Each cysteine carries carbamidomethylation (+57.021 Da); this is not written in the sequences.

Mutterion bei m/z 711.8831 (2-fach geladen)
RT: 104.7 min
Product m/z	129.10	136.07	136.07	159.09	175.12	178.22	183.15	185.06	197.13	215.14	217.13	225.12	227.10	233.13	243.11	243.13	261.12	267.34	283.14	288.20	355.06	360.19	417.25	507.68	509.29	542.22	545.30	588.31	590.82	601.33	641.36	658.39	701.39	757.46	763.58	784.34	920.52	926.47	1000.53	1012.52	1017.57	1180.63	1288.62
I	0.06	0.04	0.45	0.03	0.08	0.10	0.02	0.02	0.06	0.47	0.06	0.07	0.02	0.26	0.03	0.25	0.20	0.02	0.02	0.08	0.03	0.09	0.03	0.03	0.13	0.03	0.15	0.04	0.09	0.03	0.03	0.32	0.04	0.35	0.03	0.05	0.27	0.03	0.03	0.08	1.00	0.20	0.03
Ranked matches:
  EIYPYVIQELR - near certain
Mods: none
Molecular formula: C67H103N15O19
Bond coverage: 9 of 10
Source protein: Cytochrome c oxidase subunit 5A, mitochondrial (COX5A, P20674)
Residues: 121-131
Taxon: Homo sapiens
Order not fixed by the main ion series: E1-I2
Annotated peaks: 136.07 is immonium Y, 175.12 is y1, 215.14 is a2, 225.12 is b2-18, 233.13 is int(YP-28), 243.13 is b2, 261.12 is int(YP), 288.20 is y2, 360.19 is int(PYV), 417.25 is y3, 509.29 is y8(2+), 545.30 is y4, 590.82 is y9(2+), 601.33 is int(PYVIQ), 641.36 is y5-17, 658.39 is y5, 757.46 is y6, 920.52 is y7, 1017.57 is y8, 1180.63 is y9

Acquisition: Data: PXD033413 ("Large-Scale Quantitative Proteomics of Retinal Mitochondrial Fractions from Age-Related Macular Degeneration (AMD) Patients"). The biological material was derived from Homo sapiens. Recorded for this sample: material: retinal pigment epithelium, organelle-enriched fraction; clinical group: early AMD (Minnesota Grading System stage 2). Proteins were digested with trypsin. Run on Orbitrap Fusion Lumos.